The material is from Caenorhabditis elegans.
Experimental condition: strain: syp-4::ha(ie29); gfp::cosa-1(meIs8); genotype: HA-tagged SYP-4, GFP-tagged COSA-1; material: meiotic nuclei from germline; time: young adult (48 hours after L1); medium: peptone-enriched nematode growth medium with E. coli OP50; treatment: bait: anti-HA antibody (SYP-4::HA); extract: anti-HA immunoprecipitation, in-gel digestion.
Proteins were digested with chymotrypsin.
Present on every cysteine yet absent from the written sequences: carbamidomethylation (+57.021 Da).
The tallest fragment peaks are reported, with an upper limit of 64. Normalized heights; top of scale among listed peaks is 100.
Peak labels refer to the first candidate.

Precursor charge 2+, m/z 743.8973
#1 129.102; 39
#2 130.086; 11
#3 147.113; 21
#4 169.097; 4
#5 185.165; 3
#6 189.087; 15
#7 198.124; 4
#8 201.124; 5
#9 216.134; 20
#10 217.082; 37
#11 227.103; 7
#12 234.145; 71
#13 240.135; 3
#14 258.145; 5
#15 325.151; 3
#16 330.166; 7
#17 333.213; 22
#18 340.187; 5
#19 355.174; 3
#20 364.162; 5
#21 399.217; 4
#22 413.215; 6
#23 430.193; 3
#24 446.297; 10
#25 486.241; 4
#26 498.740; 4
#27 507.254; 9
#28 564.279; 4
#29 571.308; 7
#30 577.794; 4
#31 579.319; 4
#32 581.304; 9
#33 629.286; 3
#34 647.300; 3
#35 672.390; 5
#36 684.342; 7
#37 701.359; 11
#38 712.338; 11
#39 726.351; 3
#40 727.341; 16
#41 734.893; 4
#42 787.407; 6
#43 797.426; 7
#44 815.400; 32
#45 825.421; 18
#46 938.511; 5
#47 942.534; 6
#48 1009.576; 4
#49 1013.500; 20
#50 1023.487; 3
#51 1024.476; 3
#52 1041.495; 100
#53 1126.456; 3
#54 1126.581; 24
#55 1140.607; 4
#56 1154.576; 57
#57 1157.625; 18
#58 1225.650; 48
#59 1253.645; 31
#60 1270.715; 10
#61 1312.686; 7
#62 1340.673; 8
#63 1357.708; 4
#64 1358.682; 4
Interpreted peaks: 129.102 y(1)-H2O; 130.086 y(1)-NH3; 147.113 y(1); 189.087 a(2); 201.124 int. IS; 216.134 y(2)-H2O; 217.082 b(2); 227.103 int. PE; 234.145 y(2); 330.166 b(3); 333.213 y(3); 340.187 int. PEL; 446.297 y(4); 486.241 int. SQRN; 577.794 b(10)++; 579.319 y(10)++; 672.390 y(6); 701.359 b(6); 734.893 precursor-H2O++; 787.407 a(7); 815.400 b(7); 942.534 y(8); 1013.500 a(9); 1023.487 b(9)-H2O; 1024.476 b(9)-NH3; 1041.495 b(9); 1126.581 a(10); 1140.607 y(10)-NH3; 1154.576 b(10); 1157.625 y(10); 1225.650 a(11); 1253.645 b(11); 1270.715 y(11); 1312.686 a(12); 1340.673 b(12)
Rank 1: SEISQRNPELVSK [99%]
Modified residues: none
Formula: C62H107N19O23
Precursor mass error: +0.9 ppm
Share of listed intensity explained: 80%
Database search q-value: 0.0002
Observed mass: 1485.780 Da
Peptide ends: one end was not made by the enzyme
Order not fixed by the main ion series: S1-E2, S4-Q5, P8-E9